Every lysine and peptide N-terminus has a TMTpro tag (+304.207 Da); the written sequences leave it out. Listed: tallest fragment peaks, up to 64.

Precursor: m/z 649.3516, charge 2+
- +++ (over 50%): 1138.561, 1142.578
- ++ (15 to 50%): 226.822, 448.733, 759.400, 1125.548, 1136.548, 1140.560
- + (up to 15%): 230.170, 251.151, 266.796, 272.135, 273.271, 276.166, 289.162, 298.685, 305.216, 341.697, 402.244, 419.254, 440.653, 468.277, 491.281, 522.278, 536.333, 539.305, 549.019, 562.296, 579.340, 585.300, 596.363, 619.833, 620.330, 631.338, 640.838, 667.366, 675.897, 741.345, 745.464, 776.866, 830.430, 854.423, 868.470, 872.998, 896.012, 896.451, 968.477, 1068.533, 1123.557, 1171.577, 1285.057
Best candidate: YYQHLNR
Posterior probability: 0.99
Chemical formula: C53[13C]7H89N15[15N]2O15 | Theoretical neutral mass: 1296.6900 Da | Bond coverage: 6 of 6 | Observed mass: 1296.689 Da | Order not fixed by the main ion series: none
Ions assigned: {"y2-NH3": 272.14, "y2": 289.16, "tag ion": 305.22, "y3": 402.24, "b4^2": 448.73, "b1": 468.28, "y4-NH3": 522.28, "y4": 539.31, "b6^2": 562.30, "b2": 631.34, "prec-NH3^2": 640.84, "y5": 667.37, "b3": 759.40, "y6": 830.43, "b4": 896.45}

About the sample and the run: The peptides result from digestion with trypsin. Measured on Orbitrap Fusion Lumos.